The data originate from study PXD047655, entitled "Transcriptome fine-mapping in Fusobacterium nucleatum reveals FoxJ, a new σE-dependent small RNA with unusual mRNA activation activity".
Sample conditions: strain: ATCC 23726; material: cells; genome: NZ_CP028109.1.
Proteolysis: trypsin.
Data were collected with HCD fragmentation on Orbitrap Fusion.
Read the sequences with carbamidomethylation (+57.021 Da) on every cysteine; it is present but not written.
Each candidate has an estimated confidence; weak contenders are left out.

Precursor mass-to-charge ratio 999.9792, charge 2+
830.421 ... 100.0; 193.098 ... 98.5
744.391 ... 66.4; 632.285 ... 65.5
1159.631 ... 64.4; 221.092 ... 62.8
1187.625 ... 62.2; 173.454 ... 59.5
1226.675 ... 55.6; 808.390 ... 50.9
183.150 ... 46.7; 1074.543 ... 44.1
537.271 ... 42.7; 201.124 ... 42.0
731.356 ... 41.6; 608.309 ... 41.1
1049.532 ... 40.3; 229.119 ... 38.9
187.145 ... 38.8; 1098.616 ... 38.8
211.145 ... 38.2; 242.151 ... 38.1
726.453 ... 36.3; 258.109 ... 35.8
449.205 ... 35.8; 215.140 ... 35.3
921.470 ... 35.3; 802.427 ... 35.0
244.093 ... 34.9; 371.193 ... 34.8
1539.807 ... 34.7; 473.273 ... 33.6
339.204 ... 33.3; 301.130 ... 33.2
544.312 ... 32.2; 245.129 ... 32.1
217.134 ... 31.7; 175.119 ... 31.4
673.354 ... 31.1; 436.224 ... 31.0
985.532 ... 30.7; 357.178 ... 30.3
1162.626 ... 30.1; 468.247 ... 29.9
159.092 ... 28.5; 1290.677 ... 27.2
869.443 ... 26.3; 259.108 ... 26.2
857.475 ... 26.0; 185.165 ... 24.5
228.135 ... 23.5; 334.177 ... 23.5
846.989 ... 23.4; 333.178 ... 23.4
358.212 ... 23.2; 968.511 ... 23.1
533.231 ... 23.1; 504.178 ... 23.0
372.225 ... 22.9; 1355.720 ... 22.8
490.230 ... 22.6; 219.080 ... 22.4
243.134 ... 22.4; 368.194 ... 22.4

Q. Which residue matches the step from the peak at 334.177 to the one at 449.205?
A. Here the gap is 115.028, a match for aspartate (D) with its residue mass of 115.027.

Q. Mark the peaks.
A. a2 at 193.098, y2-NH3 at 201.124, b2 at 221.092, internal-GAI at 242.151, internal-EGA at 258.109, b3 at 334.177, internal-EGAI at 371.193, y4-CH4SO at 372.225, y4 at 436.224, b4 at 449.205, y5-CH4SO at 473.273, y5 at 537.271, y6-CH4SO at 544.312, y6 at 608.309, y7-CH4SO at 673.354, y8-CH4SO at 744.391, y8 at 808.390, y9-CH4SO at 857.475, y9 at 921.470, y10-CH4SO at 985.532, y10 at 1049.532, y11-CH4SO at 1098.616, y11 at 1162.626, y13-CH4SO at 1226.675, y13 at 1290.677, y14-CH4SO at 1355.720

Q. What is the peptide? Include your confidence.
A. GYIDMEGAIQIAEATM[+15.9949]AAK, high

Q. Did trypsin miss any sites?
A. No, none.

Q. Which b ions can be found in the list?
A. b2, b3 and b4.

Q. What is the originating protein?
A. Glutaconyl-CoA decarboxylase subunit alpha (gcdA, D5RC23), residues 227 to 245.

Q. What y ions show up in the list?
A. y4, y5, y6, y8, y9, y10, y11 and y13.